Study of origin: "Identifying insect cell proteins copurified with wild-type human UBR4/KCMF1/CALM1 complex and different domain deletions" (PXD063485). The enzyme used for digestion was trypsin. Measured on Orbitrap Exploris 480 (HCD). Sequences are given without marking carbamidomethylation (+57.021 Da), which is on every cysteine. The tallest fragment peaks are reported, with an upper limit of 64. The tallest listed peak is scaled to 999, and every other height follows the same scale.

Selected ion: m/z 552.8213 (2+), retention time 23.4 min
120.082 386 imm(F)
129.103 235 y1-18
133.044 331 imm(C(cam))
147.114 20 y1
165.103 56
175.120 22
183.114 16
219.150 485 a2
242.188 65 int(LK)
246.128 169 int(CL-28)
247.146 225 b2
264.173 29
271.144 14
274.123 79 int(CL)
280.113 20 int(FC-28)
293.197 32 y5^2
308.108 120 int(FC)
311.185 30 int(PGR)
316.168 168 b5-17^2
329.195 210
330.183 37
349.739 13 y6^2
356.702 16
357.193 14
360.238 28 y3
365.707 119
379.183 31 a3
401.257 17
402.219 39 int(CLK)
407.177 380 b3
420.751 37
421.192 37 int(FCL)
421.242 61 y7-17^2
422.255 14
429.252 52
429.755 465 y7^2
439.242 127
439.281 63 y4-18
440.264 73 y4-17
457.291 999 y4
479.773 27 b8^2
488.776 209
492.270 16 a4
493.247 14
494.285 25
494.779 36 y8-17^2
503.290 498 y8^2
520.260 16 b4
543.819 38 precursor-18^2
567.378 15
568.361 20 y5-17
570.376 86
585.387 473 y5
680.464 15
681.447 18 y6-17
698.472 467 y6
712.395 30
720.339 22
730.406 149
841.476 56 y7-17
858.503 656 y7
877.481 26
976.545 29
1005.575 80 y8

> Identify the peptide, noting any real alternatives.
#1 VFCLKPGRK [firm]

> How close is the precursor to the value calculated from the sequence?
+0.6 ppm, based on a calculated m/z of 552.8210.